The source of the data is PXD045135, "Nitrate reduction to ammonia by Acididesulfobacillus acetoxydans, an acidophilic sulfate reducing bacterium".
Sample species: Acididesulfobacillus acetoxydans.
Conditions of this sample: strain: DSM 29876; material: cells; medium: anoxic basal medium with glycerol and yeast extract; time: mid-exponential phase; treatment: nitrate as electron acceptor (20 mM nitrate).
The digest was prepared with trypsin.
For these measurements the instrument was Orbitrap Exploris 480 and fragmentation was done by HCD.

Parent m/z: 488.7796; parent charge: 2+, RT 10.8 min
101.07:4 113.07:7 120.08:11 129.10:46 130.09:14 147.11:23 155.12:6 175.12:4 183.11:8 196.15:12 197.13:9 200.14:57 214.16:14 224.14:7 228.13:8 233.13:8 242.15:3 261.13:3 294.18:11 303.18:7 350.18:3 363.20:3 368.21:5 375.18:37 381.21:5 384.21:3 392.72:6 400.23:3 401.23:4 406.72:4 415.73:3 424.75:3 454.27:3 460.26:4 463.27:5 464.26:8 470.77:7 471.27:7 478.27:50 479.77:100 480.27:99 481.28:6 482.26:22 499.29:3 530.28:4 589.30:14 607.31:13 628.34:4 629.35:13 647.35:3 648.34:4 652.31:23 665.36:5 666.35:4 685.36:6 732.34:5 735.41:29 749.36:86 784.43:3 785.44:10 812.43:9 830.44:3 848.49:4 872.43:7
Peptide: QLKEPSFK (confident)
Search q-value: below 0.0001
Observed mass: 975.545 Da
Stretches of unproven order: none
Peak identities: 147.11 -> y1 +K, 294.18 -> y2 +F, 381.21 -> y3 +S, 478.27 -> y4 +P, 607.31 -> y5 +E, 735.41 -> y6 +K, 368.21 -> y6(2+), 848.49 -> y7 +L, 424.75 -> y7(2+), 242.15 -> b2 +QL, 499.29 -> b4 +KE, 830.44 -> b7 +PSF, 415.73 -> b7(2+), 129.10 -> y1-H2O, 130.09 -> y1-NH3, 363.20 -> y3-H2O, 460.26 -> y4-H2O, 589.30 -> y5-H2O, 224.14 -> b2-H2O, 481.28 -> b4-H2O, 482.26 -> b4-NH3, 665.36 -> b6-H2O, 666.35 -> b6-NH3, 812.43 -> b7-H2O, 406.72 -> b7-H2O(2+), 101.07 -> a1, 214.16 -> a2, 479.77 -> p-H2O(2+), 480.27 -> p-NH3(2+), 120.08 -> imm. F